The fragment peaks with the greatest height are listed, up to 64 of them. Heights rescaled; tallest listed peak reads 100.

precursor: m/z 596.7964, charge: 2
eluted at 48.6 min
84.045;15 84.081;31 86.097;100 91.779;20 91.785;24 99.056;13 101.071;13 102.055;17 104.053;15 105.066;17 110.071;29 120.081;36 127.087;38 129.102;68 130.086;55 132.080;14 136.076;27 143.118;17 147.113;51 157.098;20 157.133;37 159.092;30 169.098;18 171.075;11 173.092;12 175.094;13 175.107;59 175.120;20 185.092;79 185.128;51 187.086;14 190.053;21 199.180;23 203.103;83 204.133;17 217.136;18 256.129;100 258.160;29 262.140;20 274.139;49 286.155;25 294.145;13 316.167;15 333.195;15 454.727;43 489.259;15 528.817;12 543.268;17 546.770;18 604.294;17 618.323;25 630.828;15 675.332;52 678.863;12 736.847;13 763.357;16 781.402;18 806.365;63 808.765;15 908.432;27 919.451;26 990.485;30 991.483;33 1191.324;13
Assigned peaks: 84.081 (immonium K-NH3), 86.097 (immonium L/I), 104.053 (immonium M), 129.102 (y1-H2O), 130.086 (y1-NH3), 147.113 (y1), 157.133 (int. AI-CO), 173.092 (int. TA), 175.107 (a2), 185.092 (b2-H2O), 185.128 (int. AI), 203.103 (b2), 256.129 (b3-H2O), 262.140 (y2), 274.139 (b3), 316.167 (int. AIM), 604.294 (y5), 675.332 (y6), 806.365 (y7), 919.451 (y8), 990.485 (y9), 991.483 (y9 13C)
Peptide: TTAIMADNIDK
Match probability: 99%
Modified residues: none; Monoisotopic mass: 1191.5805 Da; Error: -1.9 ppm; Cleavages seen: 7 of 10; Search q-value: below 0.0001; Order not fixed by the main ion series: D7-I9

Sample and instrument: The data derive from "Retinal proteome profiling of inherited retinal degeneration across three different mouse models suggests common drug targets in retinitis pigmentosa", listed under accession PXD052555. Organism of origin: Mus musculus. Recorded for this sample: material: retina; genotype: wild type; health: healthy; time: postnatal day 38; setting: dark rearing to postnatal day 28, then cyclic light rearing for 9 days; sex: male. Enzyme used for proteolysis: trypsin. Note that the data were acquired on Q Exactive with HCD fragmentation.